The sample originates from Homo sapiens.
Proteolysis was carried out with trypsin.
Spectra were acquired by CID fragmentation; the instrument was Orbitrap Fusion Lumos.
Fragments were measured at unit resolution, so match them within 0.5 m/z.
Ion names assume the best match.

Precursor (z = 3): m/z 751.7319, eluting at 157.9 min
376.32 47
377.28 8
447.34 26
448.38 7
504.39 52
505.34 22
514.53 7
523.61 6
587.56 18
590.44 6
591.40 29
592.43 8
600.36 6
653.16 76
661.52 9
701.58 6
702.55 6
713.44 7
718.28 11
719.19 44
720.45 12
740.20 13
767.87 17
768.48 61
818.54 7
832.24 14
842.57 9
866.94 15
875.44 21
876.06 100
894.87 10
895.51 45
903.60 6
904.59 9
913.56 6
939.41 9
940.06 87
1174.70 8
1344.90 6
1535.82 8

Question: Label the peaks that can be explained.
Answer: b(9)^2 653.16; y(3) 504.39; y(1) 376.32; y(4) 591.40; y(2) 447.34; b(13)^2 or y(14)^2 875.44; b(8)^2 587.56; b(11)^2 767.87; b(12)^2 832.24; b(10)^2 718.28; b(14)-H2O^2 894.87; b(15)^2 or y(15)-H2O^2 939.41; y(10)^2 661.52; y(4) M+1 592.43; y(1) M+1 377.28; y(2) M+1 448.38; y(6) 818.54; b(4)-H2O 713.44; y(5)-NH3 702.55; y(5)-H2O 701.58

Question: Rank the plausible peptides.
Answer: (tmt)-QFPENSLQMMVQSGAK(tmt) (99%)